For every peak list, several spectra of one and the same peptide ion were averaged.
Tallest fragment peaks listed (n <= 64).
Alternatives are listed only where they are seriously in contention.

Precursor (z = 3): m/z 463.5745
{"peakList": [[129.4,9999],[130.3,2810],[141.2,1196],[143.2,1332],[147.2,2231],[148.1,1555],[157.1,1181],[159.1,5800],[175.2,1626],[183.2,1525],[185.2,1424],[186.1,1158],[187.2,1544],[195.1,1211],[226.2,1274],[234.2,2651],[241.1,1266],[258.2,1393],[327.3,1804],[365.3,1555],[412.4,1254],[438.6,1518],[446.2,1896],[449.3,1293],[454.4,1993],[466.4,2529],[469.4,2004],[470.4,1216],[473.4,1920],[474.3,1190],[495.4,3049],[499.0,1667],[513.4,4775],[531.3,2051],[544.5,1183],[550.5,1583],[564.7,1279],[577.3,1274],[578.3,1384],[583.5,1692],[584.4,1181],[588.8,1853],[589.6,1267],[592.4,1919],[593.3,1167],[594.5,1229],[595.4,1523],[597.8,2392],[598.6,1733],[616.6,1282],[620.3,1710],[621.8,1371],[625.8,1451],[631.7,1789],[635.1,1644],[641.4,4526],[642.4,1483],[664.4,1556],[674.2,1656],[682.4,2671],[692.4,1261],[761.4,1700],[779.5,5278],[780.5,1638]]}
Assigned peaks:
147.2  y1
159.1  a2
187.2  b2
234.2  y2
365.3  y3
412.4  b4
449.3  y4-NH3
466.4  y4
495.4  b5-H2O
513.4  b5
578.3  y5-NH3 or b11++
592.4  b6-H2O
595.4  y5
682.4  y6
779.5  y7
780.5  y7 isotope
Assignment: SVKPTPPSETMSK
Confidence: near certain
Formula: C59H101N15O21S | Monoisotopic mass: 1387.7017 Da | Stretches of unproven order: S1-V2, K3-P4

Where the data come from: The analysed material came from Zea mays. Precursors were fragmented using HCD. Fragment tolerance: 0.5 m/z.